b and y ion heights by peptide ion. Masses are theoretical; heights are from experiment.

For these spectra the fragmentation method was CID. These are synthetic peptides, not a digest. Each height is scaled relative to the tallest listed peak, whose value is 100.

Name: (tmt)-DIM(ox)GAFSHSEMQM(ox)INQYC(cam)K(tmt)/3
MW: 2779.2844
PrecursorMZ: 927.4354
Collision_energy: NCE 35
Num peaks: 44
345.197 6 b1
376.276 33 y1
458.281 6 b2
471.239 3 y5^2
536.306 30 y2
552.771 12 b8^2
596.287 15 b9^2
601.299 3 y7^2
605.317 6 b3
660.808 30 b10^2
662.338 6 b4
699.370 48 y3
726.328 21 b11^2
730.849 6 y9^2
733.375 9 b5
790.358 64 b12^2
795.370 6 y10^2
827.428 36 y4
838.886 12 y11^2
863.875 100 b13^2
880.444 30 b6
907.415 39 y12^2
941.471 79 y5
950.931 12 y13^2
967.476 15 b7
977.439 36 b15^2
1024.465 6 y14^2
1041.468 27 b16^2
1054.555 39 y6
1059.984 3 y15^2
1088.495 6 y16^2
1104.535 12 b8
1123.000 12 b17^2
1162.012 6 y17^2
1201.591 21 y7
1203.015 15 b18^2
1218.555 9 y18^2
1320.609 6 b10
1329.649 9 y8
1451.650 6 b11
1460.690 9 y9
1579.708 3 b12
1589.732 3 y10
1676.764 3 y11

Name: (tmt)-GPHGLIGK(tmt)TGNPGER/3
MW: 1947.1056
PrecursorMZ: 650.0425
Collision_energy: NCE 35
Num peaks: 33
261.155 3 b3^2
287.192 5 b1
289.666 9 b4^2
304.162 1 y2
346.208 5 b5^2
384.244 2 b2
402.750 4 b6^2
458.236 10 y4
521.303 7 b3
544.307 4 y8^2
572.279 5 y5
572.817 17 y9^2
578.325 14 b4
609.890 20 b8^2
629.300 100 y6
660.414 4 b9^2
685.901 5 y11^2
688.924 7 b10^2
691.409 9 b5
714.412 20 y12^2
730.348 10 y7
745.946 30 b11^2
782.941 7 y13^2
794.472 2 b12^2
804.493 7 b6
822.983 6 b13^2
831.468 25 y14^2
861.514 5 b7
887.504 61 b14^2
1087.606 1 y8
1144.627 6 y9
1257.711 2 y10
1427.817 1 y12

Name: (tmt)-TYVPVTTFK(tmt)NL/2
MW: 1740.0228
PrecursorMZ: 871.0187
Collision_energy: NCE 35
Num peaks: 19
331.218 8 b1
494.281 37 b2
574.847 2 y8^2
593.350 47 b3
603.403 5 y3
690.402 1 b4
705.913 1 y10^2
748.450 14 b9^2
750.471 5 y4
789.471 5 b5
805.471 11 b10^2
851.519 5 y5
890.518 2 b6
952.567 11 y6
991.566 2 b7
1051.635 2 y7
1148.688 100 y8
1247.756 10 y9
1410.819 7 y10

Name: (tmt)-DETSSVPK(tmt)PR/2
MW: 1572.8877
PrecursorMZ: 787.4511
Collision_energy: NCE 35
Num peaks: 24
272.172 5 y2
345.197 31 b1
413.279 1 y5^2
456.795 2 y6^2
474.240 27 b2
500.311 3 y7^2
550.835 13 y8^2
575.287 13 b3
615.356 73 y9^2
629.430 7 y3
651.869 42 b8^2
662.319 14 b4
700.395 15 b9^2
726.482 100 y4
749.352 35 b5
825.551 16 y5
848.420 37 b6
912.583 19 y6
945.473 1 b7
999.615 28 y7
1100.662 44 y8
1229.705 33 y9
1302.731 11 b8
1399.783 8 b9

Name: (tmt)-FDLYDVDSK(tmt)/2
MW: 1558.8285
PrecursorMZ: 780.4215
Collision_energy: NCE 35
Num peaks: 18
376.276 16 y1
377.239 11 b1
463.308 100 y2
478.250 1 y6^2
492.266 61 b2
578.335 12 y3
592.306 1 y8^2
605.350 20 b3
677.403 53 y4
768.413 13 b4
792.430 16 y5
883.440 75 b5
955.493 22 y6
982.508 18 b6
1068.578 44 y7
1097.535 88 b7
1183.604 18 y8
1184.567 13 b8